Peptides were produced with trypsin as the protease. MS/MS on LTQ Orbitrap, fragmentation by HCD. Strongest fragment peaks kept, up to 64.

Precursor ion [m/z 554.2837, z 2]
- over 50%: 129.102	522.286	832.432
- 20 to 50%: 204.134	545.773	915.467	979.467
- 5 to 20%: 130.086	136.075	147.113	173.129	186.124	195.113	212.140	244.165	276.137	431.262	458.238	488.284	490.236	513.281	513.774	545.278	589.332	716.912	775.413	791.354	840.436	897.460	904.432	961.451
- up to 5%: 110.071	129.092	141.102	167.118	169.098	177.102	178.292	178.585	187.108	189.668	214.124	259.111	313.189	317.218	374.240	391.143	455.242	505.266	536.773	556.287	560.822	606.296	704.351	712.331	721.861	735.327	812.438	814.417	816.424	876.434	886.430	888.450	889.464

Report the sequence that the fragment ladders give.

A neutral mass of 1106.553 Da follows from the precursor at m/z 554.2837 with charge 2+.

y ladder, starting at 19.018 for water plus a proton, read from the C-terminus:
y1 147.113: +128.095 = K
y2 204.134: +57.021 = G
y3 317.218: +113.084 = L/I
y4 374.240: +57.022 = G
y5 431.262: +57.022 = G
y6 488.284: +57.022 = G
y7 589.332: +101.048 = T
y8 775.413: +186.081 = W
y9 832.432: +57.019 = G
y10 979.467: +147.035 = M(+15.99)
Last y ion to MH+: 128.09 = K

Here is the b series, read from the N-terminus and starting from a proton (1.007):
b2 276.137: +275.130 = possibly F + Q, or K + M(+15.99) (order not shown)
b? 791.354: +515.217 = unidentified residues
b? 904.432: +113.078 = L/I
b? 961.451: +57.019 = G
Taking water and the last b ion from MH+ leaves 128.10 = K

Spectrum assigned to KM[Oxidation]GWTGGGLGK (calc. 1106.554 Da). The steps do not tell L from I, so the letters chosen there are not shown by the ladders.

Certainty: 99%
Identified fragments:
129.10  y1-H2O+
130.09  y1-NH3+
147.11  y1+
186.12  y2-H2O+
187.11  y2-NH3+
204.13  y2+
212.14  b2-CH4SO+
259.11  b2-NH3+
276.14  b2+
317.22  y3+
374.24  y4+
391.14  internal M[Oxidation]GW
431.26  y5+
455.24  b4-CH4SO+
458.24  y10-CH4SO++
488.28  y6+
490.24  y10++
522.29  prec-CH4SO++
545.28  prec-H2O++
545.77  prec-NH3++
556.29  b5-CH4SO+
589.33  y7+
775.41  y8+
791.35  b8+
814.42  y9-H2O+
832.43  y9+
840.44  b9-CH4SO+
876.43  a9+
886.43  b9-H2O+
897.46  b10-CH4SO+
904.43  b9+
915.47  y10-CH4SO+
961.45  b10+
979.47  y10+